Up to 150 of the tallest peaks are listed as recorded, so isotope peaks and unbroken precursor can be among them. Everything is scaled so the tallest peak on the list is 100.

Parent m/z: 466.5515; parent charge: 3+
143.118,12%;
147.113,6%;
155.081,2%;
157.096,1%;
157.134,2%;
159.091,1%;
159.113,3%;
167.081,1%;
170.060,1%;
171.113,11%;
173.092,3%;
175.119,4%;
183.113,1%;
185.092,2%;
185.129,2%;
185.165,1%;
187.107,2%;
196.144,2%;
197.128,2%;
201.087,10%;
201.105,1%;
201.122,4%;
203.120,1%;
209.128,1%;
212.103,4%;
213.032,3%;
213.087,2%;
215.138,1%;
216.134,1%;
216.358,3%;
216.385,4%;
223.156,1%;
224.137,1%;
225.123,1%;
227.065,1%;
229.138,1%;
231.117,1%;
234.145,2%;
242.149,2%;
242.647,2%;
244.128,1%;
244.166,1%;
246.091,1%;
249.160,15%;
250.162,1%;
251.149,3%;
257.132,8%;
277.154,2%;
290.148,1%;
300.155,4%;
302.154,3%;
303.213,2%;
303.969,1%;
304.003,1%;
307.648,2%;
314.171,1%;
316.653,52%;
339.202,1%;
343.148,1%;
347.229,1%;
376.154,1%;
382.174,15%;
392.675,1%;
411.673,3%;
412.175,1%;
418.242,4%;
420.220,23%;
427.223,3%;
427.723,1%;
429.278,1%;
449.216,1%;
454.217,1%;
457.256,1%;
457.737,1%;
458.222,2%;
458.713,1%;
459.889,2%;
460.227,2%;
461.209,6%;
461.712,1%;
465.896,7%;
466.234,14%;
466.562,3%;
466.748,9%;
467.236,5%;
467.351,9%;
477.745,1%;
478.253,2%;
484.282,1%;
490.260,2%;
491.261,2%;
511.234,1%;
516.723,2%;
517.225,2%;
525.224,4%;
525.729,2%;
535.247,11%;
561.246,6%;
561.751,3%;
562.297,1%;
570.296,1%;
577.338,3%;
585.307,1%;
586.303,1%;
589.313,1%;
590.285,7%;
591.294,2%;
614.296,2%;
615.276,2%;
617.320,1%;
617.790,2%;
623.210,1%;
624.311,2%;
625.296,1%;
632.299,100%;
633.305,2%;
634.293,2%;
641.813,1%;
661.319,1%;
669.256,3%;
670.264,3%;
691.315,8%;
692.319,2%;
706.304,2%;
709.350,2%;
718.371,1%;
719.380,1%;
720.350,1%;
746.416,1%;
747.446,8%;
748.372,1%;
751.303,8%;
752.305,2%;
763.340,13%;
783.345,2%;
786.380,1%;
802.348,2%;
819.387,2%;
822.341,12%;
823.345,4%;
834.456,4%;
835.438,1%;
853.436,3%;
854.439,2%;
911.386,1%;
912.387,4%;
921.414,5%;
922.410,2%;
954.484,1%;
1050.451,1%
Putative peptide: unassigned

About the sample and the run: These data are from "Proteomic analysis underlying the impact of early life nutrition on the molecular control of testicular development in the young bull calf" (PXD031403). The analysed material came from Bos taurus. Testis tissue homogenized, digested with PreOmics iST kit; label-free DDA on Q Exactive HF-X with M-Class UPLC, C18 column, 85 min gradient. Recorded for this sample: material: testes parenchyma. The digestion used trypsin. Fragmentation | HCD.